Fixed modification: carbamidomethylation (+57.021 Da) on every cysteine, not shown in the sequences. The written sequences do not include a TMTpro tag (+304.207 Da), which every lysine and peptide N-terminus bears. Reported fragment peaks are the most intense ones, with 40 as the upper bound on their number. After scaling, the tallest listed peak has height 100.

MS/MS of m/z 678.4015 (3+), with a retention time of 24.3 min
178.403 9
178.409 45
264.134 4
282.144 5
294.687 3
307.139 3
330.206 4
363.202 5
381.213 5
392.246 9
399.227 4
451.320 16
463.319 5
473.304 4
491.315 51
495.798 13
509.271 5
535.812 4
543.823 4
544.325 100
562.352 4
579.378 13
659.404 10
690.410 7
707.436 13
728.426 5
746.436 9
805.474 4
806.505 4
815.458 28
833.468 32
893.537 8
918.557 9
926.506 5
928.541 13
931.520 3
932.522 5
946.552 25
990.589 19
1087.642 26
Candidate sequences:
* SVPASSLPPSVQQK (prob. 99%)
PTMs: only the fixed ones; Molecular formula: C78[13C]14H155N19[15N]4O27; Calculated monoisotopic mass: 2032.1814 Da; Precursor error: +0.6 ppm; Explained intensity: 83%; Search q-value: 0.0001; Source protein: Ligand-dependent nuclear receptor-interacting factor 1 (LRIF1, Q5T3J3); Location: 195-208
Explained peaks: 544.325 is y7 2+, 491.315 is b2, 833.468 is b6, 815.458 is b6-H2O, 1087.642 is y7, 946.552 is b7, 990.589 is y6, 451.320 is y1, 707.436 is y3, 928.541 is b7-H2O, 579.378 is y2, 495.798 is y6 2+, 659.404 is b4, 392.246 is b1, 746.436 is b5, 918.557 is a7, 893.537 is y5, 690.410 is y3-NH3, 282.144 is int. PPS, 728.426 is b5-H2O, 509.271 is int. PPSVQ, 381.213 is int. PPSV, 463.319 is a2, 806.505 is y4, 473.304 is b2-H2O, 535.812 is y7-NH3 2+, 264.134 is int. PPS-H2O, 562.352 is y2-NH3, 805.474 is a6

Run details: Material from Homo sapiens was analysed. Cells lysed in 8 M urea/EPPS, reduced (TCEP), alkylated (iodoacetamide), methanol-chloroform precipitated, trypsin digested, TMT labelled and fractionated; analysed on Orbitrap Fusion Lumos. Proteins were cut into peptides with trypsin. Which instrument and fragmentation? Orbitrap Fusion Lumos and HCD.